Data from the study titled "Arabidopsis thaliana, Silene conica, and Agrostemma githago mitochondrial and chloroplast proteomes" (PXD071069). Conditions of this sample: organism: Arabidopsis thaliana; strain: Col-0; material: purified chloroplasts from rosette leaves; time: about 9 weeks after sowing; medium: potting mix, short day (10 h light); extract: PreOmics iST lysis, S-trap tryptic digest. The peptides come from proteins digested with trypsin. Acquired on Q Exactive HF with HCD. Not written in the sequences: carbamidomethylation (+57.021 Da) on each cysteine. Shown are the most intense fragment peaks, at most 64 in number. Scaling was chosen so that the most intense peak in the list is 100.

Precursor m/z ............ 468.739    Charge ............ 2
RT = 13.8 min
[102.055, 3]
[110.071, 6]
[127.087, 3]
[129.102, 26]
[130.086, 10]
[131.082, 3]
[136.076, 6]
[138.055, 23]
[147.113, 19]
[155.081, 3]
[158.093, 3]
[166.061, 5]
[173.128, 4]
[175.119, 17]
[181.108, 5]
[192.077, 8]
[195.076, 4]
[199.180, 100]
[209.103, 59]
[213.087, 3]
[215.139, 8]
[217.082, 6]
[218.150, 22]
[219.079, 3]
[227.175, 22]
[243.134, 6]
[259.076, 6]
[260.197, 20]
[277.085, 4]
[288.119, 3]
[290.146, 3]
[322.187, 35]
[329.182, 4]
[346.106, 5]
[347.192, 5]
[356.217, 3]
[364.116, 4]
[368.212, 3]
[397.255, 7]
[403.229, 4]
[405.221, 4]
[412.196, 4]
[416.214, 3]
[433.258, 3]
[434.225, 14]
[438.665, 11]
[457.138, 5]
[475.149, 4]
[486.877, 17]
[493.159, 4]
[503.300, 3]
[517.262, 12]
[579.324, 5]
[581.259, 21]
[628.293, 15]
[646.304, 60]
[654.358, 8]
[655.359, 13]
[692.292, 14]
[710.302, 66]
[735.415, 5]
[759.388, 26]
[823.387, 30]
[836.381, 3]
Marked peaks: 147.11: y1, 218.15: y2, 347.19: y3, 434.23: y4, 581.26: y5, 710.30: y6, 823.39: y7, 412.20: y7++, 227.18: b2, 356.22: b3, 129.10: y1-H2O, 130.09: y1-NH3, 329.18: y3-H2O, 416.21: y4-H2O, 209.10: y4-NH3++, 517.26: y5-CH4SO, 646.30: y6-CH4SO, 692.29: y6-H2O, 759.39: y7-CH4SO, 199.18: a2, 215.14: internal LE-CO, 217.08: internal SE, 243.13: internal LE, 259.08: internal EM(ox)-H2O, 277.09: internal EM(ox), 288.12: internal SEA, 346.11: internal EM(ox)S-H2O, 364.12: internal EM(ox)S, 493.16: internal EM(ox)SE, 102.06: immonium E
What it could be:
* LLEM(ox)SEAK: very strong
Mods: oxidation on M4 | Molecular formula: C39H69N9O15S | Cleavages seen: 7 of 7 | Neutral mass: 935.463 Da